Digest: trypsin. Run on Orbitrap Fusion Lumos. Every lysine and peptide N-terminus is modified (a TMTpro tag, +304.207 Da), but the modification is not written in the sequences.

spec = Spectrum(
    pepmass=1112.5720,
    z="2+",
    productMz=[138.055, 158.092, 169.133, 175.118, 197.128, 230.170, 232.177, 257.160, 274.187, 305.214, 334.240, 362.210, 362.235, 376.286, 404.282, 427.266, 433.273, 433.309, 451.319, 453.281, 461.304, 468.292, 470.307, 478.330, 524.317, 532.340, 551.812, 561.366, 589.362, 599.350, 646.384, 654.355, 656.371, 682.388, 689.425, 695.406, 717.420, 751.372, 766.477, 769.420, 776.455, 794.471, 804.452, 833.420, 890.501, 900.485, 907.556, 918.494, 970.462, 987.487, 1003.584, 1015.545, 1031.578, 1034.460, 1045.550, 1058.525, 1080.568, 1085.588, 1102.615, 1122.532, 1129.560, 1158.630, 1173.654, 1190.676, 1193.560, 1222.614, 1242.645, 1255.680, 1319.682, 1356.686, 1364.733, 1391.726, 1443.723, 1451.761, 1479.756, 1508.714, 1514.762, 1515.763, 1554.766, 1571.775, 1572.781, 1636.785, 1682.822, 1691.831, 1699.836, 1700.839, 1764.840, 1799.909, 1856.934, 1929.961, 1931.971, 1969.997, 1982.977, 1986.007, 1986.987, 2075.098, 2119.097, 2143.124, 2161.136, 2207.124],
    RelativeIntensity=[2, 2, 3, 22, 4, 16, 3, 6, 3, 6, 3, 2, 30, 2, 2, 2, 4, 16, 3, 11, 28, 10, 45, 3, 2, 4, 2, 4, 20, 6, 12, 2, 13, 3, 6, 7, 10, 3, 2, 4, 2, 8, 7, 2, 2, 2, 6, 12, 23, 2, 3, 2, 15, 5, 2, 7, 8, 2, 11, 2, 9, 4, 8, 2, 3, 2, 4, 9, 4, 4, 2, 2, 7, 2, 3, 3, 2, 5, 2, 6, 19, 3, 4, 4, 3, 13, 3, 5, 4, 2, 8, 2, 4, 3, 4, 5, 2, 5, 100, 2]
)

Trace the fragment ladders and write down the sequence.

The 2+ precursor ion, m/z 1112.5720, has neutral mass 2223.129 Da.

Series: y; read from: C-terminus; start: water plus a proton (19.018):
y1 175.118: +156.100 = R
y2 274.187: +99.069 = V
y4 470.307: +196.120 = a gap consistent with P + V
y5 599.350: +129.043 = E
y7 833.420: +234.070 = a gap consistent with M(+15.99) + S
y 1122.532: +289.112 = a gap of unknown composition
y 1193.560: +71.028 = A
Beyond the last y ion, up to the whole peptide (MH+): 1030.58 = a gap of unknown composition

b ladder, read from the N-terminal end, beginning with a proton (1.007):
b1 362.235: +361.228 = G with the terminal +304.21
b2 461.304: +99.069 = V
b3 589.362: +128.058 = Q
b4 646.384: +57.022 = G
b5 717.420: +71.036 = A
b6 804.452: +87.032 = S
b7 918.494: +114.042 = N
b8 1031.578: +113.084 = L/I
b9 1102.615: +71.037 = A
b10 1173.654: +71.039 = A
b 1391.726: +218.072 = a gap consistent with A + M(+15.99), or M + S

That gives GVQGASNLAA<gap 218.072><gap 234.070>E<gap 196.120>VR; these steps do not settle the rest. L is written for L/I.

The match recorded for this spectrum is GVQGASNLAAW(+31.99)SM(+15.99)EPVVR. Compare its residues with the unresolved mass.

W(+31.99) accounts for the 218.072 gap (calc. 218.069).
SM(+15.99) accounts for the 234.070 gap (calc. 234.067).
PV accounts for the 196.120 gap (calc. 196.121).
Total: 2223.128 Da calculated, 2223.129 Da from the precursor.

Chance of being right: 0.90
Ion assignments:
m/z 470.31: y4
m/z 362.24: b1
m/z 461.30: b2
m/z 175.12: y1
m/z 589.36: b3
m/z 433.31: a2
m/z 1031.58: b8
m/z 918.49: b7
m/z 646.38: b4
m/z 1102.62: b9
m/z 453.28: y4-NH3
m/z 717.42: b5
m/z 1129.56: y10-CH4SO
m/z 1173.65: b10
m/z 1080.57: p-CH4SO^2
m/z 1443.72: y13-CH4SO
m/z 804.45: b6
m/z 1058.53: y9-CH4SO
m/z 1571.78: y15-CH4SO
m/z 689.43: a5
m/z 257.16: y2-NH3
m/z 305.21: intact tag
m/z 599.35: y5
m/z 1034.46: y8-NH3
m/z 1242.65: y11-CH4SO
m/z 769.42: y7-CH4SO
m/z 561.37: a3
m/z 1356.69: y12-CH4SO
m/z 1699.84: y16-CH4SO
m/z 1193.56: y10
m/z 1003.58: a8
m/z 682.39: y6-CH4SO
m/z 274.19: y2
m/z 334.24: a1
m/z 1391.73: b11
m/z 987.49: y8-CH4SO
m/z 833.42: y7
m/z 1085.59: b9-NH3
m/z 1514.76: y14-CH4SO
m/z 890.50: a7
m/z 1122.53: y9
m/z 900.49: b7-H2O
m/z 776.46: a6
m/z 158.09: y1-NH3